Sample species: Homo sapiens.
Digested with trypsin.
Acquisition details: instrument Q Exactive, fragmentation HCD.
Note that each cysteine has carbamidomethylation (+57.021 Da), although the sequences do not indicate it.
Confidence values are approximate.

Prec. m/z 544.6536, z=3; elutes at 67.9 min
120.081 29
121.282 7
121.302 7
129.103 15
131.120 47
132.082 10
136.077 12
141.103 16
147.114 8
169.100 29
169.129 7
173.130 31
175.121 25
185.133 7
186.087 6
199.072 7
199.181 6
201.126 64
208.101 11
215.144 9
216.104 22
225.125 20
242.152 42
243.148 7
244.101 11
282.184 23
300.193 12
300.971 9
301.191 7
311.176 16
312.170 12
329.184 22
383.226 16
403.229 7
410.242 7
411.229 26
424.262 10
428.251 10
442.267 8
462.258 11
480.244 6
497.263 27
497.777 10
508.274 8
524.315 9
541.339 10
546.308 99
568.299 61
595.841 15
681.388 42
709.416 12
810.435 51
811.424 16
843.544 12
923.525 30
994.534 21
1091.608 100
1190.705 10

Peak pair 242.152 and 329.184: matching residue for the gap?
That is a gap of 87.032, so it matches serine (S) (residue mass 87.032).

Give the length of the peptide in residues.
The peptide is 15 residues long.

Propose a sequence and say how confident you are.
IQSIVPALEIANAHR
Confidence: 99%

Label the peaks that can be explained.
[(1091.608, "y10"), (546.308, "y10^2+"), (201.126, "internal SI"), (568.299, "y5"), (810.435, "y7"), (681.388, "y6"), (242.152, "b2"), (173.130, "internal SI-28"), (923.525, "y8"), (169.100, "internal PA"), (497.263, "y4"), (411.229, "internal PALE"), (175.121, "y1"), (282.184, "internal PAL"), (329.184, "b3"), (994.534, "y9"), (225.125, "b2-17"), (141.103, "internal PA-28"), (311.176, "b3-18"), (595.841, "y11^2+"), (300.193, "internal SIV"), (709.416, "b7"), (462.258, "y8^2+"), (497.777, "y9^2+"), (541.339, "b5"), (424.262, "b4-18"), (428.251, "internal QSIV"), (524.315, "b5-17"), (442.267, "b4"), (301.191, "a3"), (480.244, "y4-17"), (186.087, "internal AN")]

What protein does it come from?
60 kDa heat shock protein, mitochondrial (HSPD1, P10809), residues 254 to 268.